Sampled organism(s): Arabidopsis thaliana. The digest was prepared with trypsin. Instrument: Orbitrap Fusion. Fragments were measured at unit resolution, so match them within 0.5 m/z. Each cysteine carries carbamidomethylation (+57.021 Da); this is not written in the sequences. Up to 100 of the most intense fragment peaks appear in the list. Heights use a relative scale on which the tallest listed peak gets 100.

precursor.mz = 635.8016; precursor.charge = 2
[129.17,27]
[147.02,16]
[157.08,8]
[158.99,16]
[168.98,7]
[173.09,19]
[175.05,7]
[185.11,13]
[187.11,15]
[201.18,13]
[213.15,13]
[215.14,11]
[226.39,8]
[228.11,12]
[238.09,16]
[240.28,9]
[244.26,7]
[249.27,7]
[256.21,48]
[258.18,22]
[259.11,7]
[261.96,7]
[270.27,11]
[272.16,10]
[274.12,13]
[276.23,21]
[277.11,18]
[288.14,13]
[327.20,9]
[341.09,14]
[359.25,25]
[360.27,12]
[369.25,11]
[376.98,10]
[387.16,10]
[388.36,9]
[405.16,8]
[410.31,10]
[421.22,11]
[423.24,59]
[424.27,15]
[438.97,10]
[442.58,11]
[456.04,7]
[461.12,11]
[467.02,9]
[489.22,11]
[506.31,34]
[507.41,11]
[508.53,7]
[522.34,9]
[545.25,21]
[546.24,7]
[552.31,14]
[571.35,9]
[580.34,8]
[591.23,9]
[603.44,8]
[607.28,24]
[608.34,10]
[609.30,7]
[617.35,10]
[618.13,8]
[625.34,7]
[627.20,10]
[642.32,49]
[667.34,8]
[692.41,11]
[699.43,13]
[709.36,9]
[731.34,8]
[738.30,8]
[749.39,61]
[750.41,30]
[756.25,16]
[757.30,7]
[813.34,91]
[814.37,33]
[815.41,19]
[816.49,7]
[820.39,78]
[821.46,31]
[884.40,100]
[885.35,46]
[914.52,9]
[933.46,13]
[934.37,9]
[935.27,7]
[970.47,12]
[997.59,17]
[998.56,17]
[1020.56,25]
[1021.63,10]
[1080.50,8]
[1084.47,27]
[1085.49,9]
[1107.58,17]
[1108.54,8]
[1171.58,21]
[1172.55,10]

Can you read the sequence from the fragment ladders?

From precursor m/z 635.8016 and charge 2+, the neutral mass comes to 1269.589 Da.

Beginning at water plus a proton (19.018), read the y ions from the C-terminus:
y1 147.02: +128.00 = K/Q
y2 276.23: +129.21 = E
y3 405.16: +128.93 = E
y4 552.31: +147.15 = F
y5 699.43: +147.12 = possibly F, or M(+15.99)
y6 756.25: +56.82 = G
y7 813.34: +57.09 = G
y8 884.40: +71.06 = A
y9 997.59: +113.19 = L/I
y10 1084.47: +86.88 = S
y11 1171.58: +87.11 = S
Beyond the last y ion, up to the whole peptide (MH+): 99.02 = V

In the b series, reading runs from the N-terminus and begins at a proton (1.007):
b ion 187.11: +186.10 = a mass that would fit W, or A + D, or E + G, or S + V
b ion 274.12: +87.01 = S

Combined: VSSLAGG[147.12]FEE(K/Q). These steps give only the mass of each gap. Mass does not tell L from I, so L stands for either.

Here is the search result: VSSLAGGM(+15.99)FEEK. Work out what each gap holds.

147.12 = M(+15.99) (calculated 147.035)
Calculated mass 1269.591 Da; observed 1269.589 Da.

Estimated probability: 99%
Peak annotations:
m/z 147.02: y1+
m/z 168.98: b2-H2O+
m/z 187.11: b2+
m/z 256.21: b3-H2O+
m/z 258.18: y2-H2O+
m/z 274.12: b3+
m/z 276.23: y2+
m/z 359.25: a4+
m/z 369.25: b4-H2O+
m/z 387.16: b4+ or y3-H2O+
m/z 405.16: y3+
m/z 552.31: y4+
m/z 699.43: y5+
m/z 738.30: y6-H2O+
m/z 756.25: y6+
m/z 757.30: y6+ M+1
m/z 813.34: y7+
m/z 814.37: y7+ M+1
m/z 884.40: y8+
m/z 885.35: y8+ M+1
m/z 997.59: y9+
m/z 1084.47: y10+
m/z 1085.49: y10+ M+1
m/z 1171.58: y11+
m/z 1172.55: y11+ M+1